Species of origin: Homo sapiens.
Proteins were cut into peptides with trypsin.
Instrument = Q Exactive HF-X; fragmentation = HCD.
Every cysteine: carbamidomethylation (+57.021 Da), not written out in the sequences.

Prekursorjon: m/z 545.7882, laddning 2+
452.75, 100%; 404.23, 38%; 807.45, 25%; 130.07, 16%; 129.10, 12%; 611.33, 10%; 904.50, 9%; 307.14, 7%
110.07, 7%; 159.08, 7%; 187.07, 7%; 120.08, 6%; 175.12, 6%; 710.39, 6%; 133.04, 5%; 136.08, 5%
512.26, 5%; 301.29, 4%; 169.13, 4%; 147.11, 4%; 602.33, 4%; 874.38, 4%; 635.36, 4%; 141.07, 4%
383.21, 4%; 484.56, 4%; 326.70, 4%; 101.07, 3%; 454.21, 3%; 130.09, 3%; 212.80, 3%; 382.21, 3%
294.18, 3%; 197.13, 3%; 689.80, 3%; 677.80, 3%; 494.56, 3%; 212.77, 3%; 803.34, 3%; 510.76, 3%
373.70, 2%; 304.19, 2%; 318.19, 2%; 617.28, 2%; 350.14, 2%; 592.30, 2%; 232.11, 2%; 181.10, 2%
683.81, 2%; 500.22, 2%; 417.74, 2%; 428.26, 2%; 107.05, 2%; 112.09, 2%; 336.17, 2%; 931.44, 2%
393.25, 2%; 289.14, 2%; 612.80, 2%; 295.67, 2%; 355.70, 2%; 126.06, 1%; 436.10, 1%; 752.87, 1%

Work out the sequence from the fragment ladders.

With m/z 545.7882 and charge 2+, the precursor has a neutral mass of 1089.562 Da.

Start at 19.018 (water plus a proton) and follow the y series from the C-terminus:
y1 175.12: +156.10 = R
y3 383.21: +208.09 = a gap consistent with A + H
y4 512.26: +129.05 = E
y5 611.33: +99.07 = V
y6 710.39: +99.06 = V
y7 807.45: +97.06 = P
y8 904.50: +97.05 = P
From the last y ion up to MH+: 186.07 = a gap consistent with W, or A + D, or E + G

What the steps support is <186.07>PPVVE<208.09>R; they leave the rest open.

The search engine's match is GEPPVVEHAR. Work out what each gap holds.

GE accounts for the 186.07 gap (calc. 186.064).
HA accounts for the 208.09 gap (calc. 208.096).
Peptide mass: 1089.557 Da (calculated).

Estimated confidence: confident
Peak labels: 110.07 immonium H; 112.09 immonium R-NH3; 159.08 a2; 169.13 internal-PV-CO; 175.12 y1; 187.07 b2; 197.13 internal-PV; 294.18 internal-PPV; 355.70 y6++; 383.21 y3; 393.25 internal-PPVV; 404.23 y7++; 452.75 y8++; 512.26 y4; 611.33 y5; 710.39 y6; 807.45 y7; 904.50 y8